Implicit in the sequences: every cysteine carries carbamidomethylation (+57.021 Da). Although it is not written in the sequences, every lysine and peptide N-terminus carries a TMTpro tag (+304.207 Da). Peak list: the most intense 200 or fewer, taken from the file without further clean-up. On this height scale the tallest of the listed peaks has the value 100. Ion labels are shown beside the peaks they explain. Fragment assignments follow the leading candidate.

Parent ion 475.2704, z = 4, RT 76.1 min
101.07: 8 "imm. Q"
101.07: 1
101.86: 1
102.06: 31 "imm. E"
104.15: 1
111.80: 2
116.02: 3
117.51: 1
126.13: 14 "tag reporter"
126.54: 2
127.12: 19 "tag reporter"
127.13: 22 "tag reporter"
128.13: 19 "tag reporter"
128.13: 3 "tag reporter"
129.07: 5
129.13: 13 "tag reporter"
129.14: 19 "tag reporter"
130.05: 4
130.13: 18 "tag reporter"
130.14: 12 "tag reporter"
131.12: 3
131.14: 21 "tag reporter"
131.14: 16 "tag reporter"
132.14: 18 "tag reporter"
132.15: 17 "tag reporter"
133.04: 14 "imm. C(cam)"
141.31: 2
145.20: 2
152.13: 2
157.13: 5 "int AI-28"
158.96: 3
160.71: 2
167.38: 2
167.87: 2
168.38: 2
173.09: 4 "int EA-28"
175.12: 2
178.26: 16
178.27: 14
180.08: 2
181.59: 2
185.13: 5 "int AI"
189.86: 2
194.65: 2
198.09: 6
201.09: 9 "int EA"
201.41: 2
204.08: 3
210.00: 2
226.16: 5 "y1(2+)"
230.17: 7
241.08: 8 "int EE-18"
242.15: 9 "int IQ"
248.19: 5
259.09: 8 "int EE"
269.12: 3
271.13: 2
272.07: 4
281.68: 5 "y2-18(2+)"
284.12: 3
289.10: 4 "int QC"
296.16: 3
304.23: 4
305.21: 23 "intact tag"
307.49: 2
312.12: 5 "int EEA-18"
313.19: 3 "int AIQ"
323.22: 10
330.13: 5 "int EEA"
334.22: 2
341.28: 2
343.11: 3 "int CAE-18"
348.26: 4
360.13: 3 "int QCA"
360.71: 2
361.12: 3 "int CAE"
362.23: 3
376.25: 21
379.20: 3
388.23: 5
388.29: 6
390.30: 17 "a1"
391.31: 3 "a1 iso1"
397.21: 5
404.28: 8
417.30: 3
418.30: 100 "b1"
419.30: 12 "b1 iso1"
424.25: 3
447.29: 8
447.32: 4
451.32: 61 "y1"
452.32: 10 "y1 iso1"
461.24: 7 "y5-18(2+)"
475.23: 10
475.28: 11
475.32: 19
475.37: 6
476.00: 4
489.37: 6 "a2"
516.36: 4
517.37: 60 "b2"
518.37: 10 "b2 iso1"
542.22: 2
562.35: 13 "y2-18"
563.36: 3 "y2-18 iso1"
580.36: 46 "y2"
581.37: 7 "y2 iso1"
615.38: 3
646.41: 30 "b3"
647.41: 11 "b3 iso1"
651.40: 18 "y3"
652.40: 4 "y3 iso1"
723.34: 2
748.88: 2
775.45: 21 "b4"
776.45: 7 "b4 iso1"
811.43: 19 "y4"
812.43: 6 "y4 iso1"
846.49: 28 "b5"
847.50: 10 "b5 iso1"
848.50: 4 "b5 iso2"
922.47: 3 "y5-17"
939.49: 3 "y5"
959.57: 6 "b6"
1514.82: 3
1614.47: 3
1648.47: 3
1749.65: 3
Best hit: LVEEAIQCAEK
Reliability: high, 99%
Modified residues: only the fixed ones
Molecular formula: C70[13C]14H142N16[15N]4O26S
Precursor error: +2.6 ppm
Share of listed intensity explained: 75%
Backbone bonds with an ion: 10 of 10
Neutral mass: 1897.052 Da

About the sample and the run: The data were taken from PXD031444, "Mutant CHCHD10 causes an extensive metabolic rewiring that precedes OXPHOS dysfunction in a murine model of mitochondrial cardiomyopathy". Organism of origin: Mus musculus. Sample details: material: heart. Enzymatic digestion was performed using trypsin. Instrument: Orbitrap Fusion Lumos (fragmentation by HCD).